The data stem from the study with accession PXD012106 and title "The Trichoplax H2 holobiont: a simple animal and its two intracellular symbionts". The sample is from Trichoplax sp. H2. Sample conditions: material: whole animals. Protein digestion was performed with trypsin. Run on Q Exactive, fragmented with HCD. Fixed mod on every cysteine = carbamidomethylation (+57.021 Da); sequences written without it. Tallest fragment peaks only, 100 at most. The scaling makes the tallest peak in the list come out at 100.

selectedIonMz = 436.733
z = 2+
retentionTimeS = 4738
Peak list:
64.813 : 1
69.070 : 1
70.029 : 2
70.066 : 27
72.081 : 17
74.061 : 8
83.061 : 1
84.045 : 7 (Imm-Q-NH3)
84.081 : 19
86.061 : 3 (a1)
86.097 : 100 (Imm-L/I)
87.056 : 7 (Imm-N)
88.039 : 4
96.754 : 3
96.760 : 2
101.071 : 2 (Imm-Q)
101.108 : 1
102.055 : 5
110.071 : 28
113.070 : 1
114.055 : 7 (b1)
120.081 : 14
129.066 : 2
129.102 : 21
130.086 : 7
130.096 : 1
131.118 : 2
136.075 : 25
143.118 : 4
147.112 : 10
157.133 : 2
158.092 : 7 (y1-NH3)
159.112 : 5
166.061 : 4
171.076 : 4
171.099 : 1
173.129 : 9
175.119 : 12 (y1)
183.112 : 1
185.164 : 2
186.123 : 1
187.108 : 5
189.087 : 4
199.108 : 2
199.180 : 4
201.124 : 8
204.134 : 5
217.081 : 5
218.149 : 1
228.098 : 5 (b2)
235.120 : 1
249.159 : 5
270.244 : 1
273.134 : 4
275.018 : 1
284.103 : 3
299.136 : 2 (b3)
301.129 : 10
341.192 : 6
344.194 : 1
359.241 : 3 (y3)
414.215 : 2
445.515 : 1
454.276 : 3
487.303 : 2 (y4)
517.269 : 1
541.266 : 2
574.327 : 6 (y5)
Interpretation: [Acetyl]-ANASQAIR
Confidence: 0.99
Share of listed intensity explained: 34% | Backbone bonds with an ion: 6 of 7 | From protein: Mitogen-activated protein kinase (TRIADDRAFT_50661, B3S523) | Residues: 2-9 | Observed mass: 871.451 Da | Order taken from the database: A6-I7